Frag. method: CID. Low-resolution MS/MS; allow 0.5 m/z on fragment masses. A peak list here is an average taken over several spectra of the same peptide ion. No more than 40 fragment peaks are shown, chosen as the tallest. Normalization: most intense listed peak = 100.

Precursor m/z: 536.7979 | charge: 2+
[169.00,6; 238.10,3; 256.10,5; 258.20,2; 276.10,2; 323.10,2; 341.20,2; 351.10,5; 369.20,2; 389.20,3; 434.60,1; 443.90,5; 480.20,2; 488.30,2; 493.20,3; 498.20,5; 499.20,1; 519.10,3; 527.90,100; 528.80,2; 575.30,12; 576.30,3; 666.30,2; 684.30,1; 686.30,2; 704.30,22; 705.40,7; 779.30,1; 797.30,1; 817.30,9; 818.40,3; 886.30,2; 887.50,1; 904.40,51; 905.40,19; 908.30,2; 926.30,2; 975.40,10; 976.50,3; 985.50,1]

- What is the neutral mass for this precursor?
  1071.581 Da, obtained as 2 × (m/z − 1.00728).

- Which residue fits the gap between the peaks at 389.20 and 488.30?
  Observed 99.10, residue mass 99.07, matched to valine (V).

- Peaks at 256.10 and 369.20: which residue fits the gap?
  That is a gap of 113.10, so it matches leucine or isoleucine (L/I) (residue mass 113.08).

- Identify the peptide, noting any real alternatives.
  #1 PASIESVLEK (secure, 99%)

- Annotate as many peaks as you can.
  b2 (169.00) | b3-18 (238.10) | b3 (256.10) | y2 (276.10) | a4 (341.20) | b4-18 (351.10) | b4 (369.20) | y3 (389.20) | b5-18 (480.20) | y4 (488.30) | b5 (498.20) | b5 isotope (499.20) | prec-18^2 (527.90) | y5 (575.30) | y5 isotope (576.30) | b7-18 (666.30) | b7 (684.30) | y6-18 (686.30) | y6 (704.30) | y6 isotope (705.40) | y7 (817.30) | y7 isotope (818.40) | y8 (904.40) | y8 isotope (905.40) | y9 (975.40) | y9 isotope (976.50)

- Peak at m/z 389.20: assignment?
  Peak at m/z 389.20, assigned y3: the last 3 residues (LEK), charge 1+.

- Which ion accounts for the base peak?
  The peak at m/z 527.90 is prec-18^2: the whole peptide after loss of water.